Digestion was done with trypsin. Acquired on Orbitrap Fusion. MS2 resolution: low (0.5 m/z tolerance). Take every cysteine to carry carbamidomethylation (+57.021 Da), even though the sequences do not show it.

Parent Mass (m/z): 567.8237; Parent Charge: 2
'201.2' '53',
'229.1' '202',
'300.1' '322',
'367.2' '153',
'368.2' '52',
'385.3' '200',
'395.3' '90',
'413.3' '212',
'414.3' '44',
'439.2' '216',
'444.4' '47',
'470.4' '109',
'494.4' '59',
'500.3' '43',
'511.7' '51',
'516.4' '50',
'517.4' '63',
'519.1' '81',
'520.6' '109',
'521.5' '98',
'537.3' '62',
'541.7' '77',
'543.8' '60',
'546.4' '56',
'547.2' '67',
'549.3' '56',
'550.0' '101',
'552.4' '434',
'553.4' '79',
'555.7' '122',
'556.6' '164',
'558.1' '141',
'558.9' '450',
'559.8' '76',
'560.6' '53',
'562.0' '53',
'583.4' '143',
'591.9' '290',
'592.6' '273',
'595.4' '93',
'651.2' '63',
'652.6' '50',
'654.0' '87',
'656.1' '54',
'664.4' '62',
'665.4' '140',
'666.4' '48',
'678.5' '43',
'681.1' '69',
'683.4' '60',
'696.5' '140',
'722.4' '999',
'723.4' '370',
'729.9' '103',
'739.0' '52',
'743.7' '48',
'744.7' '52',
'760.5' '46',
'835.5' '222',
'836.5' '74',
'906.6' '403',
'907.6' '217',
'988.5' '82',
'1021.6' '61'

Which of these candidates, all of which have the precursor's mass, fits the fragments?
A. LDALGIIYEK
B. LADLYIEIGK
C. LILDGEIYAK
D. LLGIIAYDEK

Candidate A, LDALGIIYEK.

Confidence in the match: confident, 99%
Fragment ions: y6 at 722.4; precursor-18^2 at 558.9; y4 at 552.4; y8 at 906.6; y6 isotope at 723.4; b3 at 300.1; y7 at 835.5; y8 isotope at 907.6; y3 at 439.2; b4 at 413.3; b2 at 229.1; a4 at 385.3; b6 at 583.4; b7 at 696.5; y5 at 665.4; b5 at 470.4; b4-18 at 395.3; b9 at 988.5; y4 isotope at 553.4; y7 isotope at 836.5; y9 at 1021.6; a2 at 201.2; y5 isotope at 666.4; b4 isotope at 414.3; b7-18 at 678.5